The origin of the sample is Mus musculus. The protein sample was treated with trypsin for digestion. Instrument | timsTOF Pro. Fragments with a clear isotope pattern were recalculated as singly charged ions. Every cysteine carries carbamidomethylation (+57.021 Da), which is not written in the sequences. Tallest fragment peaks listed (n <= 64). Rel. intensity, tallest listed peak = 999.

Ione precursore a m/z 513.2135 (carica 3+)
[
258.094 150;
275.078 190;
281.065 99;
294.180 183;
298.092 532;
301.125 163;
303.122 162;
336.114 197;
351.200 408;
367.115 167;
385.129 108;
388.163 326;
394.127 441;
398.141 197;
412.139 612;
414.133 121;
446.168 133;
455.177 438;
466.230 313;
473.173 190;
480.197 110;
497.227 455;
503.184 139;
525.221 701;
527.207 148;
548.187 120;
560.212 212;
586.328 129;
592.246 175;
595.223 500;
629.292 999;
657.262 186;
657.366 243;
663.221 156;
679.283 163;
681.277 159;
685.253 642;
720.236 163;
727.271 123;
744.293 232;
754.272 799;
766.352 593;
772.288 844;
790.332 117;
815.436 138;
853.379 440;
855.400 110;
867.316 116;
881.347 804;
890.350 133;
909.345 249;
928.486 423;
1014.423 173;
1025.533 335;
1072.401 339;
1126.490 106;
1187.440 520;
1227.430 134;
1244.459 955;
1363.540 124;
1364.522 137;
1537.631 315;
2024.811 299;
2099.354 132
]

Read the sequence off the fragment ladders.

Neutral precursor mass: 1536.619 Da, from m/z 513.2135 at charge 3+.

y series, read from the C-terminus, starting from water plus a proton (19.018):
y2 294.180: +275.162 = a gap that could be F + K
y3 351.200: +57.020 = G
y4 466.230: +115.030 = D
y5 629.292: +163.062 = Y
y6 766.352: +137.060 = H
y7 853.379: +87.027 = S
y9 1126.490: +273.111 = a gap that could be C(+57.02) + L/I, or S + W
What remains between the final y ion and the whole peptide (MH+)? 411.14 = a gap of unknown composition

b series, read from the N-terminus, starting from a proton (1.007):
b2 298.092: +297.085 = a gap that could be C(+57.02) + H
b3 412.139: +114.047 = N
b4 525.221: +113.082 = L/I
b5 685.253: +160.032 = C(+57.02)
b6 772.288: +87.035 = S
b7 909.345: +137.057 = H
b8 1072.401: +163.056 = Y
b9 1187.440: +115.039 = D
b10 1244.459: +57.019 = G
Beyond the last b ion, up to the whole peptide (MH+, less water): 275.16 = a gap that could be F + K

Together the steps give (297.085 Da)NLCSHYDG(275.162 Da), with each open stretch written as its mass. Leu and Ile weigh the same, so both are written L.

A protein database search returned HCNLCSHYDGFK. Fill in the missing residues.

297.085 Da is HC[+57.0215], whose residues add up to 297.090.
275.162 Da is FK, whose residues add up to 275.163.
Peptide mass: 1536.624 Da (calculated).

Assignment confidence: near certain, 99%
Matched peaks: 294.180 = y2, 351.200 = y3, 466.230 = y4, 629.292 = y5, 766.352 = y6, 853.379 = y7, 1126.490 = y9, 298.092 = b2, 412.139 = b3, 525.221 = b4, 685.253 = b5, 772.288 = b6, 909.345 = b7, 455.177 = b7(2+), 1072.401 = b8, 1187.440 = b9, 1244.459 = b10, 394.127 = b3-H2O, 754.272 = b6-H2O, 446.168 = b7-H2O(2+), 1227.430 = b10-NH3, 497.227 = a4, 657.262 = a5, 744.293 = a6, 881.347 = a7, 1537.631 = precursor, 275.078 = internal CN, 367.115 = internal CSH-H2O, 385.129 = internal CSH, 388.163 = internal CNL, 548.187 = internal CSHY